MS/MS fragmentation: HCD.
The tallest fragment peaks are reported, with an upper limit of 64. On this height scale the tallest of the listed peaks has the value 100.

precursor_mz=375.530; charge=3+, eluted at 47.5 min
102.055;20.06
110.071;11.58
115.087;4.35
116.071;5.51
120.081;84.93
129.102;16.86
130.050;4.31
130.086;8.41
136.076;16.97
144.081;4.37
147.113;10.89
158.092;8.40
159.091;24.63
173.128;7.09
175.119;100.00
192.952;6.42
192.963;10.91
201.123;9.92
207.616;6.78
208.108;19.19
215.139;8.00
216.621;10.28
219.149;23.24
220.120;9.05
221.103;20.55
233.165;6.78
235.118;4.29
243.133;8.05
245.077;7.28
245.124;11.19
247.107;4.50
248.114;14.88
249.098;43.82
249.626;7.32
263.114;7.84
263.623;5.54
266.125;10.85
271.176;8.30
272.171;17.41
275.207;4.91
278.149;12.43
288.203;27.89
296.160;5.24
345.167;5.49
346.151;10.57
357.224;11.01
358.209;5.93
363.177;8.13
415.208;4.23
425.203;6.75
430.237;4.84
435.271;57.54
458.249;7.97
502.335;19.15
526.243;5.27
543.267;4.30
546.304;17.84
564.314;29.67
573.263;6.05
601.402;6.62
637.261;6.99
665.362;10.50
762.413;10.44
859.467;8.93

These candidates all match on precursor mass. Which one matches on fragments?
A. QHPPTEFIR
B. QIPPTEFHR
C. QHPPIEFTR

Option A. Matched ions (b and y): 10 for A, 2 for B and 7 for C.

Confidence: 0.90
Identified fragments:
ion	m/z
immonium E	102.06
immonium H	110.07
immonium F	120.08
y1-NH3	158.09
y1	175.12
internal HP	235.12
b2-H2O	248.11
b2-NH3	249.10
b2	266.13
y2-NH3	271.18
internal PPT-H2O	278.15
y2	288.20
internal PPT	296.16
b3-H2O	345.17
b3-NH3	346.15
b3	363.18
internal PPTE	425.20
y7^2+	430.24
y3	435.27
b5-H2O	543.27
y4-H2O	546.30
y4	564.31
y5	665.36
y6	762.41
y7	859.47